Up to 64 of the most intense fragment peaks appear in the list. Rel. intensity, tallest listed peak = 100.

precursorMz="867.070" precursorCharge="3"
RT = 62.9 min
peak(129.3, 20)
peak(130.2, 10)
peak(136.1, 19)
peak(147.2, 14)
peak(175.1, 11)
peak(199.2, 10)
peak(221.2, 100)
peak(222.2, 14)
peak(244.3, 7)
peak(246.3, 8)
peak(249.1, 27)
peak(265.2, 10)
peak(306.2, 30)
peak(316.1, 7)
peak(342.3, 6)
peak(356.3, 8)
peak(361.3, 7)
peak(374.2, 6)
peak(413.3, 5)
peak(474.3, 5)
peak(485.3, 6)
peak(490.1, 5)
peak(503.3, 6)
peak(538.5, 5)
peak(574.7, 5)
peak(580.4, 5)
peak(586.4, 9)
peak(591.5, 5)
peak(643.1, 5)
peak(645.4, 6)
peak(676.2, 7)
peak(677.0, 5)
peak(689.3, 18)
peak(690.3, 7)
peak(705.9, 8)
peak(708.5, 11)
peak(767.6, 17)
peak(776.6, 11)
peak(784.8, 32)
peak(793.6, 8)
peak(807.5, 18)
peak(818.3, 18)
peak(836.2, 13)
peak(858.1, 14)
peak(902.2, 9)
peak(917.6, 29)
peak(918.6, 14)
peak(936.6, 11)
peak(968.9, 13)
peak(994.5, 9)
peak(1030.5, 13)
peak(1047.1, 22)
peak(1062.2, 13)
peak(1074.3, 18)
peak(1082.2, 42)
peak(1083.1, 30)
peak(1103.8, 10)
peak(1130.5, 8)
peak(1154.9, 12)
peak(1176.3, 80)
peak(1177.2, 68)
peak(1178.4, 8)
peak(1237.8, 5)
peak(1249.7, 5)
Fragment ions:
- y1-H2O, 129.3
- imm. Y, 136.1
- y1, 147.2
- a2, 221.2
- y2, 246.3
- b2, 249.1
- b3, 306.2
- y3-H2O, 356.3
- y3, 374.2
- y4-H2O, 485.3
- b5-H2O, 490.1
- y4, 503.3
- b11 2+, 676.2
- y5 or y11 2+, 689.3
- y12 2+, 767.6
- b13-H2O 2+, 776.6
- y19 3+, 784.8
- y6, 818.3
- y13 2+, 836.2
- y7 or y14 2+, 917.6
- y8, 1030.5
- y17 2+, 1082.2
- y19 2+, 1176.3
- y20 2+, 1249.7
ID: TFGMAEEYHRESMLVEWEQVK [99%]
Modifications: none
Bond coverage: 13 of 20
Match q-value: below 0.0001
Source protein: Nuclear pore complex protein Nup93 (NUP93, Q8N1F7)
Position in protein: 121-141
Species: Homo sapiens
Residues the ladder does not order: A5-Y8, R10-E11, S12-M13, L14-V15, E16-W17

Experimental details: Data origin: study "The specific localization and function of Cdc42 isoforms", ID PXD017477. Sample from Homo sapiens. Protein cleavage by trypsin. Fragment spectra were generated by HCD and measured on Orbitrap Fusion. MS2 resolution: low (0.5 m/z tolerance).